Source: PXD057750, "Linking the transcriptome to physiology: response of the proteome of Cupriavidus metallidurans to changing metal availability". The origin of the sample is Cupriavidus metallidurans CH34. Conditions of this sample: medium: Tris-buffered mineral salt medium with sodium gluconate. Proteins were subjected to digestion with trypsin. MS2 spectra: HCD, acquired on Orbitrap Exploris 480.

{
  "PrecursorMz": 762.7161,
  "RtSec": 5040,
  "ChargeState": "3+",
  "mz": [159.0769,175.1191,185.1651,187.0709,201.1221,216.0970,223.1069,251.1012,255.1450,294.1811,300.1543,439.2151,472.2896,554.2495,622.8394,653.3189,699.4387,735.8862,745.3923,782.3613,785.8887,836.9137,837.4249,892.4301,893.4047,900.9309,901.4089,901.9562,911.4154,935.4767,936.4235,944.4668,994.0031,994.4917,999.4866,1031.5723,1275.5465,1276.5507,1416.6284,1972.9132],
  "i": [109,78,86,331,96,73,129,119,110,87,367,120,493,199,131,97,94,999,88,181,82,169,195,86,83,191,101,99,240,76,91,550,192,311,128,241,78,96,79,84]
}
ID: GEIVSQSDPEGRPTVFDSLPR
Estimated probability: 0.99
Modifications: none; Chemical formula: C98H156N28O35; Mass error: -1.0 ppm; Neutral mass: 2285.126 Da
Marked peaks:
- 735.8862: y13++
- 944.4668: y17++
- 472.2896: y4
- 300.1543: b3
- 187.0709: b2
- 994.0031: y18++
- 900.9309: y16++
- 836.9137: y15++
- 622.8394: y11++
- 999.4866: b19-NH3++
- 255.1450: y2-NH3
- 159.0769: a2
- 201.1221: internal TV
- 892.4301: y16-NH3++
- 175.1191: y1
- 216.0970: internal SQ